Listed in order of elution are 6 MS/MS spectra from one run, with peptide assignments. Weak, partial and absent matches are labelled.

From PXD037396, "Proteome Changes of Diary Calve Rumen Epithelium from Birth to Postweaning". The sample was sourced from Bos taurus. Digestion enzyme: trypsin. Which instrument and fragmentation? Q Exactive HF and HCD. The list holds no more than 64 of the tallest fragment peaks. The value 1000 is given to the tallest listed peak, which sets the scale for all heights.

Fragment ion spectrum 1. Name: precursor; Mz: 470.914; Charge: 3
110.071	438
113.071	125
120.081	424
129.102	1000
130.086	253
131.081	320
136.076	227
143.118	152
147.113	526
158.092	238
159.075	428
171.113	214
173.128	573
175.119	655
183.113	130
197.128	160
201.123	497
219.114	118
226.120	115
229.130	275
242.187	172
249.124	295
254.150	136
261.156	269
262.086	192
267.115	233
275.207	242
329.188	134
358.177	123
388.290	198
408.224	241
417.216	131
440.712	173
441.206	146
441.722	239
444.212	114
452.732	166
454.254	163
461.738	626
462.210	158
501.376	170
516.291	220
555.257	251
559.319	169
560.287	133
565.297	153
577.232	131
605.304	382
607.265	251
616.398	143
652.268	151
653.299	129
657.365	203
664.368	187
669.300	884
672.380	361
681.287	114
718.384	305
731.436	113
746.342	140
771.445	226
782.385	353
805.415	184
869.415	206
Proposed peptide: KYMEENDLLKK (90%)
Intensity explained: 19%
Assignments:
  129.10 y1-H2O+
  147.11 y1+
  130.09 y1-NH3+
  275.21 y2+
  136.08 imm. Y
  388.29 y3+
  501.38 y4+
  616.40 y5+
  560.29 y9++
  653.30 a5+
  681.29 b5+
Looks chimeric with: ASLNM[Oxidation]FNK [z=2] - b2+ 159.08, y2+ 261.16, y3+ 408.22, y4+ 555.26, y5+ 669.30, y6+ 782.39, y7+ 869.42

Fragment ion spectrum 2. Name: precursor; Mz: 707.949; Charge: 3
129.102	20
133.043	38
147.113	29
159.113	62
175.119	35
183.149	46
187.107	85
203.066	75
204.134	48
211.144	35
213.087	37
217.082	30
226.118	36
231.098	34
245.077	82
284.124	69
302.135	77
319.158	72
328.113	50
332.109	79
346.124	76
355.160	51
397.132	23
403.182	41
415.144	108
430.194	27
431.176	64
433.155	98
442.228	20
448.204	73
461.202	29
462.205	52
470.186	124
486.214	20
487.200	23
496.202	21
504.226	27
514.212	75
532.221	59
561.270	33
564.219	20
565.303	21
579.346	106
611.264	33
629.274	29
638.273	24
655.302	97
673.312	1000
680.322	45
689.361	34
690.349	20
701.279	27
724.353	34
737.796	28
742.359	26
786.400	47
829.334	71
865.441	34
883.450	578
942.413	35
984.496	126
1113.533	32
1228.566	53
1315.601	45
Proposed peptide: TGC[Carbamidomethyl]TDINEC[Carbamidomethyl]EIGAHNC[Carbamidomethyl]DR (90%)
Intensity explained: 8%
Assignments:
  433.16 y3-NH3+
  829.33 y7+
  133.04 imm. C(cam)
  942.41 y8+
  175.12 y1+
  217.08 y3-NH3++
  737.80 y12++
  701.28 y5+
  564.22 y4+

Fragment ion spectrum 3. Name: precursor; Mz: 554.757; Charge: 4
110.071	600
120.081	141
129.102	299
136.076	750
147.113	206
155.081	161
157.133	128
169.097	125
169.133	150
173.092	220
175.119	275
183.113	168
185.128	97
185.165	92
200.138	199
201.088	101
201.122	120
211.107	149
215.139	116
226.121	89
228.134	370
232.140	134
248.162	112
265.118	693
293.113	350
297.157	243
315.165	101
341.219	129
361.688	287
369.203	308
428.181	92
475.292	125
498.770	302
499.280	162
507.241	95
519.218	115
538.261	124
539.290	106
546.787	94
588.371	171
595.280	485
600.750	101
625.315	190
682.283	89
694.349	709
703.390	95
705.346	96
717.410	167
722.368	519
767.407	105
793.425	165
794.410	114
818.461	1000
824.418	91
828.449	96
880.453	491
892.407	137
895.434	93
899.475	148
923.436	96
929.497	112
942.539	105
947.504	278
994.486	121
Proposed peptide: EASFHC[Carbamidomethyl]SVHYYLPAGQHGR (90%)
Intensity explained: 29%
Assignments:
  136.08 imm. Y
  110.07 imm. H
  722.37 y7+
  369.20 y3+
  361.69 y7++
  175.12 y1+
  173.09 a2+
  625.32 y6+
  120.08 imm. F
  232.14 y2+
  519.22 b9-H2O++
  201.09 b2+
  600.75 b10-H2O++
  705.35 y7-NH3+
  226.12 int. PAG
  682.28 b11-H2O++

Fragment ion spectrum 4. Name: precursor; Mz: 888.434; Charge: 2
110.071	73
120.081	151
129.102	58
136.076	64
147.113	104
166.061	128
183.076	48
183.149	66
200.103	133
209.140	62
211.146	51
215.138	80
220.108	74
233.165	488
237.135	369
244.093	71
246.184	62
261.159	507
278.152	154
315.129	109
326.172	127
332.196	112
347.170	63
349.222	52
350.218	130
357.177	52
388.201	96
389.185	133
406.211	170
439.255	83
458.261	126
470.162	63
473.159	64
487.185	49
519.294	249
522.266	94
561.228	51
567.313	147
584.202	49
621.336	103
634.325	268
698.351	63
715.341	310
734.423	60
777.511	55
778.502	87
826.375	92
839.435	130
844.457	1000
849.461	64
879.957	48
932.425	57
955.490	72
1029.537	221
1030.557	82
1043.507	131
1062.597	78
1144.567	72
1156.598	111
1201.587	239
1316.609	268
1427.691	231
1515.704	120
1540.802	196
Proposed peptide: IFAQDGDGQPIDIQMK (99%)
Intensity explained: 60%
Assignments:
  844.46 y7+
  261.16 b2+
  233.17 a2+
  1316.61 y12+
  634.33 y5+
  519.29 y4+
  1201.59 y11+
  1029.54 y9+
  406.21 y3+
  278.15 y2+
  120.08 imm. F
  567.31 int. PIDIQ
  200.10 int. AQ
  389.19 y3-NH3+
  326.17 int. PID
  1515.70 y14+
  332.20 b3+
  315.13 int. AQD
  147.11 y1+
  388.20 y3-H2O+
  439.26 int. PIDI
  1144.57 y10+
  955.49 y8-NH3+
  244.09 int. QD
  347.17 int. FAQ
  698.35 int. PIDIQM
  129.10 y1-H2O+
  357.18 int. DIQ

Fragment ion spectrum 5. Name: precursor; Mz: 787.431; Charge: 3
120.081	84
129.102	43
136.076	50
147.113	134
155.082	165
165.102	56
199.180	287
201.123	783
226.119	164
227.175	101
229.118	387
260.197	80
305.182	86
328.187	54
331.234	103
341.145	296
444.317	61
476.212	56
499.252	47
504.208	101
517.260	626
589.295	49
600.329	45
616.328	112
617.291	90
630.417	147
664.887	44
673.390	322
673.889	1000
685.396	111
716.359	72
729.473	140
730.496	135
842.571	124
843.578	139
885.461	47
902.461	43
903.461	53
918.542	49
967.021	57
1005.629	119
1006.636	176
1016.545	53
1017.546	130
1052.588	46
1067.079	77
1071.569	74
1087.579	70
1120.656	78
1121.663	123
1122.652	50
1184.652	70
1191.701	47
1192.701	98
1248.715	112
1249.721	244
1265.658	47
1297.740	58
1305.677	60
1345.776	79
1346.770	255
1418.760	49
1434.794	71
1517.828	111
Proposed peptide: DIVTNNGVIHLIDQVLVPDSAK (90%)
Intensity explained: 29%
Assignments:
  201.12 a2+
  517.26 y5+
  229.12 b2+
  147.11 y1+
  616.33 y6+
  305.18 y3+
  1071.57 y10+
  1434.79 y13+
  1184.65 y11+
  1297.74 y12+
  328.19 b3+
  499.25 y5-H2O+
  129.10 y1-H2O+
Looks chimeric with: LLPGADYLVSVIALK [z=2] - b2+ 227.18, y2+ 260.20, y3+ 331.23, y4+ 444.32, y6+ 630.42, y8+ 842.57, y9+ 1005.63, y10+ 1120.66, y11+ 1191.70, y12+ 1248.72, y13+ 1345.78

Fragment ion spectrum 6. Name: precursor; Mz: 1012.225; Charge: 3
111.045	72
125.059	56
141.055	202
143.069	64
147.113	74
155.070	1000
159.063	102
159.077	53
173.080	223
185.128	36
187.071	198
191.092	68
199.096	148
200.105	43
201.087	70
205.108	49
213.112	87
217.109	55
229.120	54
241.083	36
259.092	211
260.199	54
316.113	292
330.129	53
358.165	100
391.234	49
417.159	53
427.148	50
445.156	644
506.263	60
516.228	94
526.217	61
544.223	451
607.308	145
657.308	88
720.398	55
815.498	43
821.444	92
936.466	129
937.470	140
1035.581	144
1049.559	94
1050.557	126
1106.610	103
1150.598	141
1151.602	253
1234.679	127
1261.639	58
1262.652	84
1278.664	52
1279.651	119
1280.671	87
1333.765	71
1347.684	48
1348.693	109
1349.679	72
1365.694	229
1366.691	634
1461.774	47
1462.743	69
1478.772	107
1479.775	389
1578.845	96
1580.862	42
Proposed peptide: IALFGATGNTGLTTLAQAVQAGYEVTVLVR (60%)
Assignments:
  1035.58 y9+
  1234.68 y11+
  1106.61 y10+
  815.50 y7+
  185.13 b2+
Looks chimeric with: DAEEVISQTIDTITDMIK [z=2] - y1+ 147.11, b2+ 187.07, b3+ 316.11, y3+ 391.23, b4+ 445.16, y4+ 506.26, b5+ 544.22, y5+ 607.31, b6+ 657.31, y6+ 720.40, y7+ 821.44, y8+ 936.47, y9+ 1049.56, y10+ 1150.60, y11+ 1278.66, y12+ 1365.69, y13+ 1478.77